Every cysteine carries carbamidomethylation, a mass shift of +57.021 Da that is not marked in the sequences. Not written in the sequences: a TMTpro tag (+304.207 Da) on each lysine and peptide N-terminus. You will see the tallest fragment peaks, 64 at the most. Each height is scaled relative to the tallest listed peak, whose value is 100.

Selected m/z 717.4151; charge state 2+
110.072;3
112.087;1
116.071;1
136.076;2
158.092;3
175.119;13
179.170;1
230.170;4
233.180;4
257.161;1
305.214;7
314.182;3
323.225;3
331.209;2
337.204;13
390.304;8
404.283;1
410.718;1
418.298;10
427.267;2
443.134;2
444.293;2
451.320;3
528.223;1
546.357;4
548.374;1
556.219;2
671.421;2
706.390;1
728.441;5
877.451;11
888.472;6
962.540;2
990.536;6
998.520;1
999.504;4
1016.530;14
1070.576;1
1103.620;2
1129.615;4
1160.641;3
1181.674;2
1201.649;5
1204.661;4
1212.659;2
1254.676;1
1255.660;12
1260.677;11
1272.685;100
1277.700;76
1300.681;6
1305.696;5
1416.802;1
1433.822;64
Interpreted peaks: y1+ 175.119, y3+ 331.209, y4+ 444.293, y7+ 671.421, y8+ 728.441, y9+ 888.472, y10+ 1016.530, b1+ 418.298, b2+ 546.357, b3+ 706.390, b6+ 877.451, b7+ 990.536, b8+ 1103.620, b9+ 1160.641, y1-NH3+ 158.092, y2-NH3+ 257.161, y3-NH3+ 314.182, y4-NH3+ 427.267, y10-NH3+ 999.504, a1+ 390.304, a7+ 962.540, precursor+ 1433.822, immonium R-NH3 112.087, whole tag 305.214
Best match: IQCGGGLLGVR (very strong)
Modified residues: only the fixed ones | Calculated mass: 1432.8145 Da | Precursor error: +0.8 ppm | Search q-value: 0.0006 | From protein: Versican core protein (LOC103057662, A0A9F5IU45) | Location: 311-321 | Organism: Python bivittatus | Order not fixed by the main ion series: none

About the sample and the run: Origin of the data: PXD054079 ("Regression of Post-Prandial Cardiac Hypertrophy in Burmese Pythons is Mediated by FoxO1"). Taxonomy: Python bivittatus. Conditions of this sample: material: heart ventricle tissue; mixed: pooled feeding timepoints (TMT multiplex). Digestion protease: trypsin. The mass spectrometer was Q Exactive HF-X. Charge deconvolution was applied to those fragments whose charge was readable.